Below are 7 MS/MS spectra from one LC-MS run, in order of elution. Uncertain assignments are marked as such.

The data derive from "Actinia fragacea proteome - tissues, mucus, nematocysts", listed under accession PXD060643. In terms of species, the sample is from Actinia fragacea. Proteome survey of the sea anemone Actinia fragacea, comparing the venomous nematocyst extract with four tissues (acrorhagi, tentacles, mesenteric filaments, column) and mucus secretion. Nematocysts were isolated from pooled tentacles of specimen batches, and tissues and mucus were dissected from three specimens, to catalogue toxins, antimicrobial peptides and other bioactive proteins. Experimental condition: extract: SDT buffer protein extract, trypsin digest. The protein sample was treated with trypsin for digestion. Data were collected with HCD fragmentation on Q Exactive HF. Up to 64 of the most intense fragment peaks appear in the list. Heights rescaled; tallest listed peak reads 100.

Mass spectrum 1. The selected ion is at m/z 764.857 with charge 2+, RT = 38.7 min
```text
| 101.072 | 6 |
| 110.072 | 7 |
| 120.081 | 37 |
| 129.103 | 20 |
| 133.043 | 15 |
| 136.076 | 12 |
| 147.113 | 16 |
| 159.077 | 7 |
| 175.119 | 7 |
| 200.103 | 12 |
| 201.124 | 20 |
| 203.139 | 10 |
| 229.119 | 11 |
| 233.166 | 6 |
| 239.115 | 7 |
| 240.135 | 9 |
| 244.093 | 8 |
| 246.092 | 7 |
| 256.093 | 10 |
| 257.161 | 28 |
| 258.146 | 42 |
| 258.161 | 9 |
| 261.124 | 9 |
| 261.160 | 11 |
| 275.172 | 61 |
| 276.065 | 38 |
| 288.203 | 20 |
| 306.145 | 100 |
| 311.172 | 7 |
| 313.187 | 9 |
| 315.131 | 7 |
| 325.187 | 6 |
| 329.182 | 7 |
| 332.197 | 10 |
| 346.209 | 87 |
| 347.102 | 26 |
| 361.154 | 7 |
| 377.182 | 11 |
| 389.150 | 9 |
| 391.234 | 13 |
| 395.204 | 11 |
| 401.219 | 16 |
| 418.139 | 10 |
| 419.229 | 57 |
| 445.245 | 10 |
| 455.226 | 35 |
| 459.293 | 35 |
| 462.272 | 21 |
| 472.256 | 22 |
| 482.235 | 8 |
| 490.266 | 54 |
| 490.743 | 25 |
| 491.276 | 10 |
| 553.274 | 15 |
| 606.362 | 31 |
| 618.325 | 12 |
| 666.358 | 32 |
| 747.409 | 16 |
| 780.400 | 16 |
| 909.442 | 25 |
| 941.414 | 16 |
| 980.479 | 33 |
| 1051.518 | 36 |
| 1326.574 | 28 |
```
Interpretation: THGVSAINEAAC(cam)DIA
Reliability: almost certain
Explained peaks:
```text
| 101.072 | 6 | [?]
| 110.072 | 7 | [immonium H]
| 120.081 | 37 | [?]
| 129.103 | 20 | [?]
| 133.043 | 15 | [immonium C(cam)]
| 136.076 | 12 | [?]
| 147.113 | 16 | [?]
| 159.077 | 7 | [?]
| 175.119 | 7 | [?]
| 200.103 | 12 | [?]
| 201.124 | 20 | [?]
| 203.139 | 10 | [y2]
| 229.119 | 11 | [?]
| 233.166 | 6 | [?]
| 239.115 | 7 | [b2]
| 240.135 | 9 | [int. VSA-H2O]
| 244.093 | 8 | [?]
| 246.092 | 7 | [?]
| 256.093 | 10 | [?]
| 257.161 | 28 | [?]
| 258.146 | 42 | [int. VSA]
| 258.161 | 9 | [?]
| 261.124 | 9 | [?]
| 261.160 | 11 | [?]
| 275.172 | 61 | [?]
| 276.065 | 38 | [?]
| 288.203 | 20 | [?]
| 306.145 | 100 | [?]
| 311.172 | 7 | [?]
| 313.187 | 9 | [?]
| 315.131 | 7 | [int. NEA]
| 325.187 | 6 | [?]
| 329.182 | 7 | [?]
| 332.197 | 10 | [?]
| 346.209 | 87 | [?]
| 347.102 | 26 | [int. AC(cam)D]
| 361.154 | 7 | [?]
| 377.182 | 11 | [?]
| 389.150 | 9 | [int. C(cam)DI]
| 391.234 | 13 | [?]
| 395.204 | 11 | [b4]
| 401.219 | 16 | [?]
| 418.139 | 10 | [int. AAC(cam)D]
| 419.229 | 57 | [?]
| 445.245 | 10 | [?]
| 455.226 | 35 | [b9 2+]
| 459.293 | 35 | [?]
| 462.272 | 21 | [?]
| 472.256 | 22 | [?]
| 482.235 | 8 | [b5]
| 490.266 | 54 | [?]
| 490.743 | 25 | [b10 2+]
| 491.276 | 10 | [?]
| 553.274 | 15 | [b6]
| 606.362 | 31 | [?]
| 618.325 | 12 | [?]
| 666.358 | 32 | [b7]
| 747.409 | 16 | [?]
| 780.400 | 16 | [b8]
| 909.442 | 25 | [b9]
| 941.414 | 16 | [?]
| 980.479 | 33 | [b10]
| 1051.518 | 36 | [b11]
| 1326.574 | 28 | [b13]
```

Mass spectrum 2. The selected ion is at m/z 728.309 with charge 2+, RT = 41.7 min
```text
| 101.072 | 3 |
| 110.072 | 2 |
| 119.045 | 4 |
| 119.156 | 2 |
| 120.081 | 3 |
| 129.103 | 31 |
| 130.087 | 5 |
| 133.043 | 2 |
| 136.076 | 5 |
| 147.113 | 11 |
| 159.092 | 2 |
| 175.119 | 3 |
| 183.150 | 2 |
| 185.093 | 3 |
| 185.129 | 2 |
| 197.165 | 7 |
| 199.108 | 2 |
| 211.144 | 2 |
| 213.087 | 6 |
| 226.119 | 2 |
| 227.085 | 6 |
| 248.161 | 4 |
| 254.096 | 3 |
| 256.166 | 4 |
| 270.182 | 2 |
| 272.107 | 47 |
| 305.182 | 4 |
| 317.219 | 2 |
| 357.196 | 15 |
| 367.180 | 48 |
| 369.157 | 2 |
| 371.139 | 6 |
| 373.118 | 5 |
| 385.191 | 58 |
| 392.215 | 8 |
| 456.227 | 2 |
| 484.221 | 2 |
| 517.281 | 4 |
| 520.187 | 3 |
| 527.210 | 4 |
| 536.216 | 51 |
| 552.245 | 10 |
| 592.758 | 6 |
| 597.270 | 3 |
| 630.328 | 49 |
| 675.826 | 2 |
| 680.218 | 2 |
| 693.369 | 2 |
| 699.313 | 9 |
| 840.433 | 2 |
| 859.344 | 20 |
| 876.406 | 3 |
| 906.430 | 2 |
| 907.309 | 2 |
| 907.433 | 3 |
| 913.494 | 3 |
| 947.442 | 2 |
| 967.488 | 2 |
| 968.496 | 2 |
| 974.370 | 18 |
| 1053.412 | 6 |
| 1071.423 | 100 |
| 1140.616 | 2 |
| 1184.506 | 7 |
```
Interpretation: C(pyrocam)KLPDC(cam)FC(cam)SGTK
Reliability: more likely than not
Explained peaks:
```text
| 101.072 | 3 | [?]
| 110.072 | 2 | [?]
| 119.045 | 4 | [?]
| 119.156 | 2 | [?]
| 120.081 | 3 | [immonium F]
| 129.103 | 31 | [y1-H2O]
| 130.087 | 5 | [y1-NH3]
| 133.043 | 2 | [immonium C(cam)]
| 136.076 | 5 | [?]
| 147.113 | 11 | [y1]
| 159.092 | 2 | [?]
| 175.119 | 3 | [?]
| 183.150 | 2 | [int. LP-CO]
| 185.093 | 3 | [int. PD-CO]
| 185.129 | 2 | [?]
| 197.165 | 7 | [?]
| 199.108 | 2 | [?]
| 211.144 | 2 | [int. LP]
| 213.087 | 6 | [int. PD]
| 226.119 | 2 | [?]
| 227.085 | 6 | [?]
| 248.161 | 4 | [y2]
| 254.096 | 3 | [b2-H2O]
| 256.166 | 4 | [?]
| 270.182 | 2 | [?]
| 272.107 | 47 | [b2]
| 305.182 | 4 | [y3]
| 317.219 | 2 | [?]
| 357.196 | 15 | [a3]
| 367.180 | 48 | [b3-H2O]
| 369.157 | 2 | [?]
| 371.139 | 6 | [?]
| 373.118 | 5 | [int. PDC(cam)]
| 385.191 | 58 | [b3]
| 392.215 | 8 | [y4]
| 456.227 | 2 | [?]
| 484.221 | 2 | [?]
| 517.281 | 4 | [?]
| 520.187 | 3 | [int. PDC(cam)F]
| 527.210 | 4 | [y9-H2O 2+]
| 536.216 | 51 | [y9 2+]
| 552.245 | 10 | [y5]
| 592.758 | 6 | [y10 2+]
| 597.270 | 3 | [b5]
| 630.328 | 49 | [?]
| 675.826 | 2 | [?]
| 680.218 | 2 | [int. PDC(cam)FC(cam)]
| 693.369 | 2 | [?]
| 699.313 | 9 | [y6]
| 840.433 | 2 | [?]
| 859.344 | 20 | [y7]
| 876.406 | 3 | [?]
| 906.430 | 2 | [?]
| 907.309 | 2 | [?]
| 907.433 | 3 | [?]
| 913.494 | 3 | [?]
| 947.442 | 2 | [?]
| 967.488 | 2 | [?]
| 968.496 | 2 | [?]
| 974.370 | 18 | [y8]
| 1053.412 | 6 | [y9-H2O]
| 1071.423 | 100 | [y9]
| 1140.616 | 2 | [?]
| 1184.506 | 7 | [y10]
```

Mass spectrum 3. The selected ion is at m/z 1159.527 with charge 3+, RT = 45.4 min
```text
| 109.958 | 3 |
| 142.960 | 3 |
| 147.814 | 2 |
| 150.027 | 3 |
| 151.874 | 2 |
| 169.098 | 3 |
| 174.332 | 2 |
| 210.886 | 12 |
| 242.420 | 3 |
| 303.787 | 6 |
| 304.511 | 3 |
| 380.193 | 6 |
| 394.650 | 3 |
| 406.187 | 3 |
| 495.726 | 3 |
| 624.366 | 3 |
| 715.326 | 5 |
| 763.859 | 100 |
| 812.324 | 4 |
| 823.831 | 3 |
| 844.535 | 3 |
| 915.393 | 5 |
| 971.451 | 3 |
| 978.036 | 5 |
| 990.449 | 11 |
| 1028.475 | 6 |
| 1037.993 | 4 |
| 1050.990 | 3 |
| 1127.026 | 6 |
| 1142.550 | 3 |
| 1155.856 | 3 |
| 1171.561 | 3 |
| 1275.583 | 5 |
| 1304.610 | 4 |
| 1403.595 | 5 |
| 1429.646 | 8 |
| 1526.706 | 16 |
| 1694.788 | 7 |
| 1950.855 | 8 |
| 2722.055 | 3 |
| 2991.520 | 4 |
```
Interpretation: GPP(ox)GDMGPSGP(ox)P(ox)GPPGPPGQPAPPGPSTP(ox)C(cam)PTIC(cam)AR
Reliability: less likely
Not ruled out: GP(ox)PGDMGPSGPP(ox)GPP(ox)GPPGQPAPPGPSTP(ox)C(cam)PTIC(cam)AR (less likely); GPPGDM(ox)GPSGP(ox)P(ox)GPPGPPGQPAPPGPSTP(ox)C(cam)PTIC(cam)AR (less likely)
The fragments leave the site open.
Explained peaks (best match):
```text
| 109.958 | 3 | [?]
| 142.960 | 3 | [?]
| 147.814 | 2 | [?]
| 150.027 | 3 | [?]
| 151.874 | 2 | [?]
| 169.098 | 3 | [int. PA]
| 174.332 | 2 | [?]
| 210.886 | 12 | [?]
| 242.420 | 3 | [?]
| 303.787 | 6 | [?]
| 304.511 | 3 | [?]
| 380.193 | 6 | [int. PPGQ]
| 394.650 | 3 | [?]
| 406.187 | 3 | [y3]
| 495.726 | 3 | [y8 2+]
| 624.366 | 3 | [?]
| 715.326 | 5 | [y13 2+]
| 763.859 | 100 | [y14 2+]
| 812.324 | 4 | [b9]
| 823.831 | 3 | [?]
| 844.535 | 3 | [?]
| 915.393 | 5 | [?]
| 971.451 | 3 | [?]
| 978.036 | 5 | [?]
| 990.449 | 11 | [y8]
| 1028.475 | 6 | [y20-H2O 2+]
| 1037.993 | 4 | [?]
| 1050.990 | 3 | [?]
| 1127.026 | 6 | [?]
| 1142.550 | 3 | [?]
| 1155.856 | 3 | [?]
| 1171.561 | 3 | [?]
| 1275.583 | 5 | [y11]
| 1304.610 | 4 | [y26 2+]
| 1403.595 | 5 | [b16]
| 1429.646 | 8 | [y13]
| 1526.706 | 16 | [y14]
| 1694.788 | 7 | [y16]
| 1950.855 | 8 | [b22]
| 2722.055 | 3 | [?]
| 2991.520 | 4 | [?]
```

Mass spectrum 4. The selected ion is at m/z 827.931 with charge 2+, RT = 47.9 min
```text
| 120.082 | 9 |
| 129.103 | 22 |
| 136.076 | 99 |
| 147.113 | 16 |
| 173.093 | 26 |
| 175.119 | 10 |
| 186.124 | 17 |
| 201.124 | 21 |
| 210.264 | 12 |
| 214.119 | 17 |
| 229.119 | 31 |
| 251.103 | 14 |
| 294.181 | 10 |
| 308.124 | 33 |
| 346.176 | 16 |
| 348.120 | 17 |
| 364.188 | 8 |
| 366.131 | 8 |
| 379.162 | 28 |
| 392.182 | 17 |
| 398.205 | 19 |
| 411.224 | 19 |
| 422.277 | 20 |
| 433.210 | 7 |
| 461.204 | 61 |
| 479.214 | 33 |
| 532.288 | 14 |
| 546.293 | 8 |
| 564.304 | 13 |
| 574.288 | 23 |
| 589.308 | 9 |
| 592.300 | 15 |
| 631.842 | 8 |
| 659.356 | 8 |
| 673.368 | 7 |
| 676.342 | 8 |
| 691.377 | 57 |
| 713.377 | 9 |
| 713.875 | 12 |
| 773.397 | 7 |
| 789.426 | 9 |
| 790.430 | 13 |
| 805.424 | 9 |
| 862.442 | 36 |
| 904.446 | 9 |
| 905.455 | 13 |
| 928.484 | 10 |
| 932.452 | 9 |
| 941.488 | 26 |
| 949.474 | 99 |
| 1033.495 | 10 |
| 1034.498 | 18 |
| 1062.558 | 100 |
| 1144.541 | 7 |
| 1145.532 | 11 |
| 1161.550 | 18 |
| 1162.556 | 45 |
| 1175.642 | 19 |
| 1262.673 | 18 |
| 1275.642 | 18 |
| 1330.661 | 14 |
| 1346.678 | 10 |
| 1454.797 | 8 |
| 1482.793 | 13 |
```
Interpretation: LDYSIISGNPGDKFK at M+1
Reliability: almost certain
Explained peaks:
```text
| 120.082 | 9 | [immonium F]
| 129.103 | 22 | [y1-H2O]
| 136.076 | 99 | [immonium Y]
| 147.113 | 16 | [y1]
| 173.093 | 26 | [?]
| 175.119 | 10 | [?]
| 186.124 | 17 | [?]
| 201.124 | 21 | [a2]
| 210.264 | 12 | [?]
| 214.119 | 17 | [?]
| 229.119 | 31 | [b2]
| 251.103 | 14 | [int. YS]
| 294.181 | 10 | [y2]
| 308.124 | 33 | [?]
| 346.176 | 16 | [?]
| 348.120 | 17 | [int. DYS-H2O]
| 364.188 | 8 | [a3]
| 366.131 | 8 | [int. DYS]
| 379.162 | 28 | [?]
| 392.182 | 17 | [b3]
| 398.205 | 19 | [int. PGDK]
| 411.224 | 19 | [?]
| 422.277 | 20 | [y3]
| 433.210 | 7 | [?]
| 461.204 | 61 | [b4-H2O]
| 479.214 | 33 | [b4]
| 532.288 | 14 | [?]
| 546.293 | 8 | [?]
| 564.304 | 13 | [a5]
| 574.288 | 23 | [b5-H2O]
| 589.308 | 9 | [?]
| 592.300 | 15 | [b5]
| 631.842 | 8 | [y12 2+]
| 659.356 | 8 | [?]
| 673.368 | 7 | [y6-H2O]
| 676.342 | 8 | [?]
| 691.377 | 57 | [y6]
| 713.377 | 9 | [y13 2+]
| 713.875 | 12 | [y13 2+ M+1]
| 773.397 | 7 | [?]
| 789.426 | 9 | [?]
| 790.430 | 13 | [?]
| 805.424 | 9 | [y7]
| 862.442 | 36 | [y8]
| 904.446 | 9 | [?]
| 905.455 | 13 | [?]
| 928.484 | 10 | [?]
| 932.452 | 9 | [y9-NH3]
| 941.488 | 26 | [?]
| 949.474 | 99 | [y9]
| 1033.495 | 10 | [?]
| 1034.498 | 18 | [?]
| 1062.558 | 100 | [y10]
| 1144.541 | 7 | [?]
| 1145.532 | 11 | [?]
| 1161.550 | 18 | [?]
| 1162.556 | 45 | [?]
| 1175.642 | 19 | [y11]
| 1262.673 | 18 | [y12]
| 1275.642 | 18 | [?]
| 1330.661 | 14 | [?]
| 1346.678 | 10 | [?]
| 1454.797 | 8 | [?]
| 1482.793 | 13 | [?]
```

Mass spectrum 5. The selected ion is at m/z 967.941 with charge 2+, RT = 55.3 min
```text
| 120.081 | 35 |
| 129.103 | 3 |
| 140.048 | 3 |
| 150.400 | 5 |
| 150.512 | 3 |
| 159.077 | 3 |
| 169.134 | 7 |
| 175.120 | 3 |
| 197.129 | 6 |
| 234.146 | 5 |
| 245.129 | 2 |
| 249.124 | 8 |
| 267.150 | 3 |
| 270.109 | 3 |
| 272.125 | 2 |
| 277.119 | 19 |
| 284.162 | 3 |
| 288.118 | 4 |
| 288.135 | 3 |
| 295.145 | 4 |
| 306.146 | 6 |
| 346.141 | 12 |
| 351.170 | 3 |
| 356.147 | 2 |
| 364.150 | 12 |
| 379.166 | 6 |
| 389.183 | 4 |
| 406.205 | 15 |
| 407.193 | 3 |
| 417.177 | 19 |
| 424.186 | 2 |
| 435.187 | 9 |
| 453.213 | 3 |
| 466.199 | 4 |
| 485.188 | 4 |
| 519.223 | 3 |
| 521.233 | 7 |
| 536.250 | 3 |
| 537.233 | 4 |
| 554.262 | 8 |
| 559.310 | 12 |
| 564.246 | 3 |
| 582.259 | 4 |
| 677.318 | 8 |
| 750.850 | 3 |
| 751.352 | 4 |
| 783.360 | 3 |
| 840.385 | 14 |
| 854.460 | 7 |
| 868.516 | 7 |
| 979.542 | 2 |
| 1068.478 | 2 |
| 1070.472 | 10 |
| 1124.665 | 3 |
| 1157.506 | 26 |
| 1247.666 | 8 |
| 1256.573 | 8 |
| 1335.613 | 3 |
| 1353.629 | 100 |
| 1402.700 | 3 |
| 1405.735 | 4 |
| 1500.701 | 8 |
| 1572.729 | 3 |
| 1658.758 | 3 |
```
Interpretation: no reliable match

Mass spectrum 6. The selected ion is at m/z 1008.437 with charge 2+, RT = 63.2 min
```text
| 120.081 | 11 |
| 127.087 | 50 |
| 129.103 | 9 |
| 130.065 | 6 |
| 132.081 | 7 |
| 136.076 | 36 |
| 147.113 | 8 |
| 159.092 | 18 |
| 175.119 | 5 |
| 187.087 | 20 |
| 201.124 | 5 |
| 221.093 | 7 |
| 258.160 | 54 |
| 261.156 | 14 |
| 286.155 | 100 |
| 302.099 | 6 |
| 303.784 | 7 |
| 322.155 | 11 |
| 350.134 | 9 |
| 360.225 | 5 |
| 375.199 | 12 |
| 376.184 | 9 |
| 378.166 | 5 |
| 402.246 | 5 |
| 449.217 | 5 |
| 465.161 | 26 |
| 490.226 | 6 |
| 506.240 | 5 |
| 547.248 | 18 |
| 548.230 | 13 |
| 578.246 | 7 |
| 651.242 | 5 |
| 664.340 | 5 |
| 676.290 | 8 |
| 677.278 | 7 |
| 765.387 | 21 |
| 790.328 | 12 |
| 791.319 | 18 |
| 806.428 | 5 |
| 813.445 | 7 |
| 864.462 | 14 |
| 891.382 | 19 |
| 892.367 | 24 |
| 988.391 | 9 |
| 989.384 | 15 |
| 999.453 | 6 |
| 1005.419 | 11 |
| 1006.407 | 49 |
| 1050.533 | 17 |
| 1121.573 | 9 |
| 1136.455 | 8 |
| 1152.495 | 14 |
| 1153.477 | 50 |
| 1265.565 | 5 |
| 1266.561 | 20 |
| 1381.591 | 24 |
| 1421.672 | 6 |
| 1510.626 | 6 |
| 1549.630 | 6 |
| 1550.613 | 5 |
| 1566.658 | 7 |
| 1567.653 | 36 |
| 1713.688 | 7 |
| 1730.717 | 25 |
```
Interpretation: VWYGEDLFNTN(deam)EGDNGGK
Reliability: highly likely
Not ruled out: VWYGEDLFN(deam)TNEGDNGGK (less likely); VWYGEDLFNTNEGDN(deam)GGK (less likely)
The fragments leave the site open.
Explained peaks (best match):
```text
| 120.081 | 11 | [immonium F]
| 127.087 | 50 | [?]
| 129.103 | 9 | [y1-H2O]
| 130.065 | 6 | [?]
| 132.081 | 7 | [?]
| 136.076 | 36 | [immonium Y]
| 147.113 | 8 | [y1]
| 159.092 | 18 | [immonium W]
| 175.119 | 5 | [?]
| 187.087 | 20 | [?]
| 201.124 | 5 | [?]
| 221.093 | 7 | [int. YG]
| 258.160 | 54 | [a2]
| 261.156 | 14 | [y3]
| 286.155 | 100 | [b2]
| 302.099 | 6 | [int. GED]
| 303.784 | 7 | [?]
| 322.155 | 11 | [?]
| 350.134 | 9 | [int. YGE]
| 360.225 | 5 | [?]
| 375.199 | 12 | [y4]
| 376.184 | 9 | [int. DLF]
| 378.166 | 5 | [?]
| 402.246 | 5 | [?]
| 449.217 | 5 | [b3]
| 465.161 | 26 | [int. YGED]
| 490.226 | 6 | [y5]
| 506.240 | 5 | [b4]
| 547.248 | 18 | [y6]
| 548.230 | 13 | [?]
| 578.246 | 7 | [?]
| 651.242 | 5 | [?]
| 664.340 | 5 | [?]
| 676.290 | 8 | [y7]
| 677.278 | 7 | [?]
| 765.387 | 21 | [?]
| 790.328 | 12 | [?]
| 791.319 | 18 | [y8]
| 806.428 | 5 | [?]
| 813.445 | 7 | [?]
| 864.462 | 14 | [?]
| 891.382 | 19 | [?]
| 892.367 | 24 | [y9]
| 988.391 | 9 | [y10-H2O]
| 989.384 | 15 | [y10-NH3]
| 999.453 | 6 | [?]
| 1005.419 | 11 | [?]
| 1006.407 | 49 | [y10]
| 1050.533 | 17 | [?]
| 1121.573 | 9 | [?]
| 1136.455 | 8 | [y11-NH3]
| 1152.495 | 14 | [?]
| 1153.477 | 50 | [y11]
| 1265.565 | 5 | [?]
| 1266.561 | 20 | [y12]
| 1381.591 | 24 | [y13]
| 1421.672 | 6 | [?]
| 1510.626 | 6 | [y14]
| 1549.630 | 6 | [y15-H2O]
| 1550.613 | 5 | [y15-NH3]
| 1566.658 | 7 | [?]
| 1567.653 | 36 | [y15]
| 1713.688 | 7 | [y16-NH3]
| 1730.717 | 25 | [y16]
```

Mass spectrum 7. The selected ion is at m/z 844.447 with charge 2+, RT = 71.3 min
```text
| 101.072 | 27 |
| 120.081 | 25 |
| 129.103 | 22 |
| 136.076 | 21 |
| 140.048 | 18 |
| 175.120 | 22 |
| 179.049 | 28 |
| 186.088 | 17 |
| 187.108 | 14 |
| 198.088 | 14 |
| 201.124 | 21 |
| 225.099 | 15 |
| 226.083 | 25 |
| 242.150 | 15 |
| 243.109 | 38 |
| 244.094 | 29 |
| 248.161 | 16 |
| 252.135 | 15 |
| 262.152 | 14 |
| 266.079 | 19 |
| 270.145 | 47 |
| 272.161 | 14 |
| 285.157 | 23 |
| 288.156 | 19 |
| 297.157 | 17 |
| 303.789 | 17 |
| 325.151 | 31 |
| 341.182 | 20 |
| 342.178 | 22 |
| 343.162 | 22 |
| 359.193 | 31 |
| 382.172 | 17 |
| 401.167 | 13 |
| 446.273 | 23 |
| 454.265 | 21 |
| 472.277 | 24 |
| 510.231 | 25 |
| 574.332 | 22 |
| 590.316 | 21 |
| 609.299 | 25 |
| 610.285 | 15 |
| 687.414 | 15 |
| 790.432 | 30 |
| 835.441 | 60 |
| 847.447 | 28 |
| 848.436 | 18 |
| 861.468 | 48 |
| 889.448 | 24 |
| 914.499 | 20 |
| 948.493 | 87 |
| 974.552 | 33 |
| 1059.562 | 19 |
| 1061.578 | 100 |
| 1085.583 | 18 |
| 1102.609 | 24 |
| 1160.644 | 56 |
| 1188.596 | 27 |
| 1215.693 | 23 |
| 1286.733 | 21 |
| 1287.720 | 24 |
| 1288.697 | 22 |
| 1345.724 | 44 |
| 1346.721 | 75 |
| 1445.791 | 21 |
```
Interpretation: QNVGQ(deam)VITC(cam)LQALSR
Reliability: more likely than not
Not ruled out: Q(deam)NVGQVITC(cam)LQALSR (less likely)
The fragments leave the site open.
Explained peaks (best match):
```text
| 101.072 | 27 | [a1]
| 120.081 | 25 | [?]
| 129.103 | 22 | [?]
| 136.076 | 21 | [?]
| 140.048 | 18 | [?]
| 175.120 | 22 | [y1]
| 179.049 | 28 | [?]
| 186.088 | 17 | [?]
| 187.108 | 14 | [?]
| 198.088 | 14 | [?]
| 201.124 | 21 | [int. LS]
| 225.099 | 15 | [b2-H2O]
| 226.083 | 25 | [b2-NH3]
| 242.150 | 15 | [int. LQ]
| 243.109 | 38 | [b2]
| 244.094 | 29 | [?]
| 248.161 | 16 | [?]
| 252.135 | 15 | [?]
| 262.152 | 14 | [y2]
| 266.079 | 19 | [?]
| 270.145 | 47 | [?]
| 272.161 | 14 | [int. ALS]
| 285.157 | 23 | [?]
| 288.156 | 19 | [?]
| 297.157 | 17 | [?]
| 303.789 | 17 | [?]
| 325.151 | 31 | [b3-NH3]
| 341.182 | 20 | [?]
| 342.178 | 22 | [b3]
| 343.162 | 22 | [?]
| 359.193 | 31 | [?]
| 382.172 | 17 | [b4-NH3]
| 401.167 | 13 | [?]
| 446.273 | 23 | [y4]
| 454.265 | 21 | [?]
| 472.277 | 24 | [?]
| 510.231 | 25 | [b5-H2O]
| 574.332 | 22 | [y5]
| 590.316 | 21 | [?]
| 609.299 | 25 | [b6-H2O]
| 610.285 | 15 | [b6-NH3]
| 687.414 | 15 | [y6]
| 790.432 | 30 | [?]
| 835.441 | 60 | [prec-H2O 2+]
| 847.447 | 28 | [y7]
| 848.436 | 18 | [?]
| 861.468 | 48 | [?]
| 889.448 | 24 | [?]
| 914.499 | 20 | [?]
| 948.493 | 87 | [y8]
| 974.552 | 33 | [?]
| 1059.562 | 19 | [?]
| 1061.578 | 100 | [y9]
| 1085.583 | 18 | [?]
| 1102.609 | 24 | [?]
| 1160.644 | 56 | [y10]
| 1188.596 | 27 | [?]
| 1215.693 | 23 | [?]
| 1286.733 | 21 | [?]
| 1287.720 | 24 | [?]
| 1288.697 | 22 | [?]
| 1345.724 | 44 | [?]
| 1346.721 | 75 | [y12]
| 1445.791 | 21 | [y13]
```